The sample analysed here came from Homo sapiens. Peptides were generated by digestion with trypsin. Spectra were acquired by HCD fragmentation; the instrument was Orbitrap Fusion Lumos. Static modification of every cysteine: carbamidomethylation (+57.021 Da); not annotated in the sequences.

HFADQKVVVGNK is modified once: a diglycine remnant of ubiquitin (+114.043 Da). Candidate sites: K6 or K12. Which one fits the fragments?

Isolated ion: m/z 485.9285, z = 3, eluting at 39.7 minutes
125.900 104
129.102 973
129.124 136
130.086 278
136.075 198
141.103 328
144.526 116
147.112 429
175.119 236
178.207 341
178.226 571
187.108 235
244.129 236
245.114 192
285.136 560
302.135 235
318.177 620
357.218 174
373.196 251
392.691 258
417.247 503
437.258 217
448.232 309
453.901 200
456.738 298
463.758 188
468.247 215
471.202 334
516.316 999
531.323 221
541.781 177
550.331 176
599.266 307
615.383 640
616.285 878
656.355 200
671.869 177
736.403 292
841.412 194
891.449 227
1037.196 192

K6 bears the modification, and the peptide is HFADQK[+114.0429]VVVGNK. There is a fit between y3+ at 318.177, y5+ at 516.316 and y6+ at 615.383 and K6, and none between y3+ at 318.177, y5+ at 516.316 and y6+ at 615.383 and K12.

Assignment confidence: high
Ion assignments:
mz,ion
147.112,y1+ +K
318.177,y3+ +GN
417.247,y4+ +V
516.316,y5+ +V
615.383,y6+ +V
285.136,b2+ +HF
471.202,b4+ +AD
599.266,b5+ +Q
841.412,b6+ +K[+114.0429]
129.102,y1-H2O+
130.086,y1-NH3+
244.129,y2-NH3+